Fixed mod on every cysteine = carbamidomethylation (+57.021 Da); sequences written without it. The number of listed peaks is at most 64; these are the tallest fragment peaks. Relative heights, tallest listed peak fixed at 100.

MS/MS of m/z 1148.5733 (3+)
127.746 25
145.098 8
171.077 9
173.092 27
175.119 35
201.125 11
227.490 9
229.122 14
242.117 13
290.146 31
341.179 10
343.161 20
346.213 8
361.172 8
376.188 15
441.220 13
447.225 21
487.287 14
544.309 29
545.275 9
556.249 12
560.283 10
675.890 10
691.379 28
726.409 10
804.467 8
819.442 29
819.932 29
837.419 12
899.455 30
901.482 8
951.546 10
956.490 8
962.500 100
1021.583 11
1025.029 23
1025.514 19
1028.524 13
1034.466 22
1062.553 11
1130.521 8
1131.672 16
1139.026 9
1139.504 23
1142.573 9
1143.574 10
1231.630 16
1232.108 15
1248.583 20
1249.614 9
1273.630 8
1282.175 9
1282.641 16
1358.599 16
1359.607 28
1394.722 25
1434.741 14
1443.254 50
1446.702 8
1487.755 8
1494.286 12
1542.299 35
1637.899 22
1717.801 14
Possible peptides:
  TASTPTPPQTGGGLEPQAN[+0.9840]GETPQVAVVVRPDDR: 0.85
PTMs: deamidation on N19
Formula: C145H235N43O54
Mass error: +0.5 ppm
Matched intensity: 36%
Bonds covered: 12 of 33
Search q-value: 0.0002
Source protein: Eukaryotic translation initiation factor 4 gamma 1 (EIF4G1, F1MX04)
Protein positions: 209-242
Precursor neutral mass: 3442.698 Da
Annotation:
- 145.098: a2
- 173.092: b2
- 175.119: y1
- 242.117: b3-H2O
- 290.146: y2
- 343.161: b4-H2O
- 361.172: b4
- 675.890: y12++
- 726.409: y13++
- 819.442: y15++
- 1025.029: y19++
- 1142.573: precursor-H2O+++
- 1231.630: y24++
- 1249.614: b14-NH3
- 1273.630: y25-NH3++
- 1282.175: y25++
- 1394.722: y27++
- 1434.741: y13-NH3
- 1443.254: y28++
- 1542.299: y30++
- 1637.899: y15

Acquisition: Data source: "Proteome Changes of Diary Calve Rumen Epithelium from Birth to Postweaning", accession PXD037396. Sample: Bos taurus. Sample details: strain: Holstein; material: rumen epithelium. The protein sample was treated with trypsin for digestion. Instrument and fragmentation method: Q Exactive HF, HCD.